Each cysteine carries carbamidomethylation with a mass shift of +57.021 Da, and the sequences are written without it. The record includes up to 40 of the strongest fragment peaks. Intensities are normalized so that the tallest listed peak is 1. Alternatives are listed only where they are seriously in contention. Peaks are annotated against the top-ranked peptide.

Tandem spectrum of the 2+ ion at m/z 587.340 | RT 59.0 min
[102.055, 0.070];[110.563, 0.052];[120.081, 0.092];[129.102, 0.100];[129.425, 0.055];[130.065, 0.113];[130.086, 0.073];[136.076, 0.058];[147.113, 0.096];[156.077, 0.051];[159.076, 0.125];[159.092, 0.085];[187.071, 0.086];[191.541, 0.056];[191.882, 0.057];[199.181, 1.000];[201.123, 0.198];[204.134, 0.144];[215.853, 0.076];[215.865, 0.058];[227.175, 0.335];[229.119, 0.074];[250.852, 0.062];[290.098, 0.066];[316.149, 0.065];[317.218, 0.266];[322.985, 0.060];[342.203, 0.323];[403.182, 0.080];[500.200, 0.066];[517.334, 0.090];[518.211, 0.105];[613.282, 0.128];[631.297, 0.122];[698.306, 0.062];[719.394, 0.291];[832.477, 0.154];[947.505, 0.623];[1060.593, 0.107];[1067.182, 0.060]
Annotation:
* 129.102 = y1-H2O
* 130.086 = y1-NH3
* 147.113 = y1
* 199.181 = a2
* 201.123 = IS internal
* 204.134 = y2
* 227.175 = b2
* 229.119 = LD internal
* 290.098 = SDS internal
* 316.149 = DIS internal
* 317.218 = y3
* 342.203 = b3
* 403.182 = ISDS internal
* 517.334 = y5
* 719.394 = y7
* 832.477 = y8
* 947.505 = y9
* 1060.593 = y10
Likeliest peptide: LLDISDSILGK
Posterior probability: 99%
Lower-ranked matches: -
Mods: none
Formula: C52H92N12O18
Calculated mass: 1172.6653 Da
Protein: NADH-quinone oxidoreductase subunit F (nuoF, P9WIV7)
Position in protein: 386-396
Species: Mycobacterium tuberculosis

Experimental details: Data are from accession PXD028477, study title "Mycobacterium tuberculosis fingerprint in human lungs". The study's record names Homo sapiens and Mycobacterium tuberculosis H37Rv. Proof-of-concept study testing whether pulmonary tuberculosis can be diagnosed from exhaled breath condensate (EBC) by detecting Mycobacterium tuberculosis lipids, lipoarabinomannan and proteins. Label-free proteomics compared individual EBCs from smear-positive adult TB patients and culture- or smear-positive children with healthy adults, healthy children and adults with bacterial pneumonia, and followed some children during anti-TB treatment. Conditions of this sample: material: exhaled breath condensate; extract: total protein, trypsin digest. Digest: trypsin. Run on Q Exactive HF-X.